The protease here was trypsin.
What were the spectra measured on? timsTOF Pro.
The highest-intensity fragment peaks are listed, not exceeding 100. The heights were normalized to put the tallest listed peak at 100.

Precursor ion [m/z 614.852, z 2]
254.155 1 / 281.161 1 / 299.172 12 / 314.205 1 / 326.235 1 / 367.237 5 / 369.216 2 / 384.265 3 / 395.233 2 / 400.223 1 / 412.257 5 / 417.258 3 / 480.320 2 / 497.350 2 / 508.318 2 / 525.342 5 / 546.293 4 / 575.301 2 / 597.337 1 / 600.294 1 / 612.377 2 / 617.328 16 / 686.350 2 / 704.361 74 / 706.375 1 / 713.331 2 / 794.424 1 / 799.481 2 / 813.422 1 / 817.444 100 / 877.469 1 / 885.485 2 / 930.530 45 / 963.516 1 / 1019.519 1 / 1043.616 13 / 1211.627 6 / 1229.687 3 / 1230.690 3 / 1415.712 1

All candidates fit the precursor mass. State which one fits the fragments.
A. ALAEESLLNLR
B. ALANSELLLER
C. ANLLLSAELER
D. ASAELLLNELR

The answer is C, ANLLLSAELER. The number of matched b and y ions is 0 for A, 0 for B, 10 for C and 0 for D.

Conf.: 0.99
Marked peaks: 546.293 y4 | 617.328 y5 | 704.361 y6 | 817.444 y7 | 930.530 y8 | 1043.616 y9 | 299.172 b3 | 412.257 b4 | 525.342 b5 | 612.377 b6 | 400.223 y3-NH3 | 686.350 y6-H2O | 281.161 b3-H2O | 395.233 b4-NH3 | 508.318 b5-NH3 | 384.265 a4 | 497.350 a5